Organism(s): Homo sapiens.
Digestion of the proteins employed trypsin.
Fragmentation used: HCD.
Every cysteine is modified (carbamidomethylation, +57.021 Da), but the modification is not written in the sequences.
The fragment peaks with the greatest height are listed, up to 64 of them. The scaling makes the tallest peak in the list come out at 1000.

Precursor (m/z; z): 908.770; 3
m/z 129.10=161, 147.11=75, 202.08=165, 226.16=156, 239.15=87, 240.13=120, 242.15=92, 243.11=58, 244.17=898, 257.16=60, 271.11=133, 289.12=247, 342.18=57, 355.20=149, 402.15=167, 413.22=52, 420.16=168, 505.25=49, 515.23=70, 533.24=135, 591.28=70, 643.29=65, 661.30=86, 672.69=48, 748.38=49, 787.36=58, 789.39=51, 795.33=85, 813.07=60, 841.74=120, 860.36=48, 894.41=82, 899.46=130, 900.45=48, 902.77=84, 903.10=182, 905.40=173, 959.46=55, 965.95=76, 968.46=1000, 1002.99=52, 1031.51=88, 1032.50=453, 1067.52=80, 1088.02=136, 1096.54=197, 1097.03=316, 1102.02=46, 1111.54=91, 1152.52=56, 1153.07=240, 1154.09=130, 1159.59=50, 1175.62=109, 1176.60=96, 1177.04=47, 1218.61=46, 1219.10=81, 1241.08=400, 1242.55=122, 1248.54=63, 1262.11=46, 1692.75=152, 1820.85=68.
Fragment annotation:
y1+ +K	147.11
y2+ +P	244.17
y5+ +SME	591.28
y8+ +GQE	905.40
y11+ +PMD	1248.54
y17++	968.46
y18++ +K	1032.50
y19++ +Q	1096.54
y20++ +L	1153.07
y21++ +M	1218.61
y22++ +S	1262.11
y22+++	841.74
b2+ +SN	202.08
b3+ +S	289.12
b4+ +M	420.16
b5+ +L	533.24
b6+ +Q	661.30
b7+ +K	789.39
b18++	1002.99
b19++ +E	1067.52
b22++ +SME	1241.08
y1-H2O+	129.10
y2-H2O+	226.16
y3-H2O+	355.20
y16-H2O+	1820.85
y17-H2O++	959.46
y19-NH3++	1088.02
b3-H2O+	271.11
b4-H2O+	402.15
b5-H2O+	515.23
b6-H2O+	643.29
b20-H2O++	1102.02
a5+	505.25
prec-H2O+++	902.77
prec-NH3+++	903.10
internal LQ	242.15
internal QK	257.16
y19++ isotope	1097.03
Assignment: SNSMLQKPTAYVRPMDGQESMEPK
Confidence in the match: confident
Could also be: none
PTMs: none
Molecular formula: C114H186N32O39S3
Intensity explained: 76%
Bonds covered: 12 of 23
Source protein: AF4/FMR2 family member 4 (AFF4, Q9UHB7)
Protein positions: 246-269
Protein's organism: Homo sapiens
Neutral mass: 2723.288 Da
Order taken from the database: S1-N2, P8-R13, P14-D16, G17-Q18, S20-E22